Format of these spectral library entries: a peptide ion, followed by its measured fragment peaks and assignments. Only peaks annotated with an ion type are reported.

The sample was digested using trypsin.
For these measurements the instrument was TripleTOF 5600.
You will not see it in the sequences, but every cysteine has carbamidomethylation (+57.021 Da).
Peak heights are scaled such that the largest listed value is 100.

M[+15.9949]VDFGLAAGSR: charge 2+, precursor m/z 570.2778
[
120.08 ... 6 = imm F
158.09 ... 10 = y1-NH3+
175.12 ... 10 = y1+
219.12 ... 45 = a2+
247.11 ... 18 = b2+
262.15 ... 6 = y2+
298.14 ... 11 = b3-CH4SO+
302.15 ... 6 = y3-NH3+
319.17 ... 16 = y3+
362.14 ... 20 = b3+
373.18 ... 6 = y4-NH3+
390.21 ... 9 = y4+
461.25 ... 30 = y5+
509.21 ... 7 = b4+
574.33 ... 13 = y6+
631.36 ... 43 = y7+
679.31 ... 8 = b6+
778.41 ... 35 = y8+
893.45 ... 87 = y9+
992.51 ... 12 = y10+
1139.55 ... 100 = parent+
]
Match confidence: secure

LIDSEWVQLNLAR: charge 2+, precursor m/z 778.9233
[
199.18 ... 31 = a2+
342.20 ... 71 = b3+
359.24 ... 39 = y3+
411.23 ... 31 = b4-H2O+
473.28 ... 44 = y4+
586.37 ... 31 = y5+
714.41 ... 56 = y6+
813.51 ... 81 = y7+
843.43 ... 25 = b7+
971.48 ... 31 = b8+
999.58 ... 100 = y8+
1084.54 ... 31 = b9+
1128.58 ... 19 = y9+
1215.64 ... 50 = y10+
1312.67 ... 12 = y11-H2O+
1330.67 ... 59 = y11+
1382.74 ... 12 = b12+
]
Match confidence: secure

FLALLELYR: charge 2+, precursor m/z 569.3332
[
120.08 ... 38 = imm F
175.12 ... 13 = y1+
185.13 ... 6 = int. LA
233.17 ... 61 = a2+
261.16 ... 49 = b2+
298.22 ... 8 = int. LAL
321.16 ... 8 = y2-NH3+
332.19 ... 34 = b3+
338.18 ... 13 = y2+
427.25 ... 6 = b4-H2O+
445.28 ... 15 = b4+
451.26 ... 23 = y3+
558.37 ... 9 = b5+
580.31 ... 46 = y4+
693.38 ... 70 = y5+
806.47 ... 56 = y6+
859.51 ... 4 = y7-H2O+
877.51 ... 100 = y7+
990.59 ... 19 = y8+
1137.66 ... 54 = parent+
]
Match confidence: secure

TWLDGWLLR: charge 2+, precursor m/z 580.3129
[
159.09 ... 7 = imm W
175.12 ... 17 = y1+
260.14 ... 61 = a2+
286.14 ... 8 = int. LDG
288.13 ... 68 = b2+
359.13 ... 10 = int. DGW
384.27 ... 5 = y3-NH3+
401.21 ... 9 = b3+
401.28 ... 7 = y3+
472.22 ... 7 = int. WLDG
587.37 ... 9 = y4+
644.38 ... 40 = y5+
759.41 ... 59 = y6+
854.40 ... 3 = b7-H2O+
854.48 ... 4 = y7-H2O+
872.49 ... 100 = y7+
1058.58 ... 8 = y8+
1159.61 ... 74 = parent+
]
Match confidence: secure

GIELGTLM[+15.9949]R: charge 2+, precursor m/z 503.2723
[
102.05 ... 12 = imm E
143.12 ... 89 = a2+
158.10 ... 9 = y1-NH3+
159.08 ... 5 = int. GT
171.11 ... 37 = b2+
175.12 ... 18 = y1+
197.13 ... 13 = int. TL-H2O
215.14 ... 12 = int. TL
225.12 ... 14 = int. IE-H2O
243.14 ... 5 = int. IE
258.16 ... 11 = y2-CH4SO+
272.17 ... 10 = a3+
282.15 ... 5 = b3-H2O+
288.15 ... 5 = y5-H2O++
300.16 ... 56 = b3+
322.15 ... 19 = y2+
385.24 ... 7 = a4+
409.21 ... 5 = y7-H2O++
413.25 ... 9 = b4+
418.22 ... 8 = y7++
435.24 ... 17 = y3+
472.28 ... 6 = y4-CH4SO+
494.27 ... 13 = parent-H2O++
529.31 ... 66 = y5-CH4SO+
530.32 ... 6 = y5-CH4SO+ isotope
536.28 ... 20 = y4+
575.30 ... 9 = y5-H2O+
593.31 ... 100 = y5+
642.39 ... 37 = y6-CH4SO+
706.39 ... 52 = y6+
707.38 ... 6 = y6+ isotope
771.44 ... 48 = y7-CH4SO+
817.41 ... 8 = y7-H2O+
835.44 ... 35 = y7+
]
Match confidence: secure

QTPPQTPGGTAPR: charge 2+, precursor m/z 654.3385
[
202.12 ... 2 = a2+
212.10 ... 3 = b2-H2O+
226.12 ... 5 = int. PQ
230.11 ... 5 = b2+
272.17 ... 3 = y2+
310.14 ... 3 = b3-NH3+
323.17 ... 4 = int. PPQ
343.21 ... 2 = y3+
384.18 ... 2 = int. QTPG
406.21 ... 4 = b4-H2O+
424.23 ... 9 = b4+
531.28 ... 2 = y11-NH3++
590.31 ... 3 = y12++
636.29 ... 4 = b6-NH3+
738.38 ... 2 = y8-H2O+
756.40 ... 8 = y8+
807.41 ... 1 = b8+
867.45 ... 2 = y9-NH3+
884.44 ... 2 = y9+
963.50 ... 2 = y10-H2O+
981.51 ... 6 = y10+
1060.55 ... 6 = y11-H2O+
1078.56 ... 100 = y11+
]
Match confidence: secure